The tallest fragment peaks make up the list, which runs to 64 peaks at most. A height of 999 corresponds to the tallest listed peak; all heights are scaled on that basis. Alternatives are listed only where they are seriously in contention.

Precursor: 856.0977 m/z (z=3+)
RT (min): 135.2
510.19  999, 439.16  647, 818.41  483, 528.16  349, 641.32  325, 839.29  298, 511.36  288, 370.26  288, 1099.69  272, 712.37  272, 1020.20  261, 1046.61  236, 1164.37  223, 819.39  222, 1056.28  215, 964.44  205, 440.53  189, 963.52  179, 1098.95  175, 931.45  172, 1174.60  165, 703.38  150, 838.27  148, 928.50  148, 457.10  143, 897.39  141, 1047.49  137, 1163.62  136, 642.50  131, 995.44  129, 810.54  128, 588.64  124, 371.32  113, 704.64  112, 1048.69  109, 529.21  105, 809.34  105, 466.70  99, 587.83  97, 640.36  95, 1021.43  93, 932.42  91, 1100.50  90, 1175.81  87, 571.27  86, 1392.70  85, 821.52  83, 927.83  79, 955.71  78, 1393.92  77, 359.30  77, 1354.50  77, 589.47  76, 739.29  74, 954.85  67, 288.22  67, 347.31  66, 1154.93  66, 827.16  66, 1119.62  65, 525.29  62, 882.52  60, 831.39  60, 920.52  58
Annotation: {"b5-H2O": 510.19, "b4-H2O": 439.16, "y7": 818.41, "b5": 528.16, "b6": 641.32, "b5-H2O 13C": 511.36, "b3": 370.26, "b7": 712.37, "y19(2+)": 1020.20, "y9 or b20(2+)": 1046.61, "y7 13C": 819.39, "y18(2+)": 963.52, "y21(2+)": 1098.95, "y8": 931.45, "y11": 1174.60, "y6": 703.38, "b4": 457.10, "b9": 897.39, "b11 or y22(2+)": 1163.62, "b6 13C": 642.50, "b5 13C": 529.21, "b8-NH3 or b16-H2O(2+)": 809.34, "y11(2+)": 587.83, "b13": 1392.70, "y17(2+)": 927.83, "y3": 347.31}
Suggested sequence: (fo)-VLESAIANAEHNDGADIDDLKVTK (prob. 90%)
Mods: formylation on the N-terminus
Theoretical neutral mass: 2565.2558 Da
Error: +6.0 ppm
Share of listed intensity explained: 59%
Bond coverage: 11 of 23
Protein match: Large ribosomal subunit protein uL22 (rplV, P61177)
Position in protein: 50-73
Order not fixed by the main ion series: V1-E3, N8-A9, E10-D13, G14-D16, D19-K21, V22-K24

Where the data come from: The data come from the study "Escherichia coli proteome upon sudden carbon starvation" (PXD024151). The biological source of the sample is Escherichia coli. Sample conditions: material: cells. Proteins were cut into peptides with trypsin. MS instrument: LTQ Orbitrap Elite | fragmentation: CID. Fragment tolerance: 0.5 m/z.